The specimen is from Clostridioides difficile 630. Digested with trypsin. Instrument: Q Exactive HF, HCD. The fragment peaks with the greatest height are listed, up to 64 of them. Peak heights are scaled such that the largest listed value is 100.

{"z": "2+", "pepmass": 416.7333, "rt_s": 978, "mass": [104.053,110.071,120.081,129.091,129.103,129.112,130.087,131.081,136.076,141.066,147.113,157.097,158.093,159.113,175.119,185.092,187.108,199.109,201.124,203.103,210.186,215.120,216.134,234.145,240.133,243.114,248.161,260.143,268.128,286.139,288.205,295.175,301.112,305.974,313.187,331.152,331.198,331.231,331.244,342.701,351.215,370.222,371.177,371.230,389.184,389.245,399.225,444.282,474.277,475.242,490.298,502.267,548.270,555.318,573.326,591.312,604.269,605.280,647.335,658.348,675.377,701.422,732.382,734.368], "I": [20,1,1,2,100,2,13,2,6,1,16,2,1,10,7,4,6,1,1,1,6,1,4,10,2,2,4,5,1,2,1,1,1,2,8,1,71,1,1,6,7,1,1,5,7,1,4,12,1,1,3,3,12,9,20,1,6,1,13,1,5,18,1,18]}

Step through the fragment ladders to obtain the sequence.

Precursor neutral mass is 831.452 Da (m/z 416.7333, charge state 2+).

y ladder from the C-terminus, baseline water + proton = 19.018:
y1 147.113: +128.095 = K
y2 234.145: +87.032 = S
y3 331.198: +97.053 = P
y4 444.282: +113.084 = L/I
y5 573.326: +129.044 = E
y6 701.422: +128.096 = K
Beyond the last y ion, up to the whole peptide (MH+): 131.04 = M

With a proton (1.007) as the starting point, the b ladder from the N-terminus reads:
b2 260.143: +259.136 = possibly K + M
b3 389.184: +129.041 = E
b4 502.267: +113.083 = L/I
Delta mass, final b ion to full peptide (MH+ minus water): 312.18 = an open gap

Assigned peptide MKEIPSK, theoretical mass 831.452 Da. Telling L from I takes more than these masses.

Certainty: 99%
Assignments:
- 147.113: y1
- 234.145: y2
- 331.198: y3
- 444.282: y4
- 573.326: y5
- 701.422: y6
- 351.215: y6 2+
- 260.143: b2
- 389.184: b3
- 502.267: b4
- 129.103: y1-H2O
- 130.087: y1-NH3
- 216.134: y2-H2O
- 313.187: y3-H2O
- 555.318: y5-H2O
- 342.701: y6-NH3 2+
- 243.114: b2-NH3
- 371.177: b3-H2O
- 474.277: a4
- 157.097: internal PS-CO
- 185.092: internal PS
- 371.230: internal KEI
- 104.053: immonium M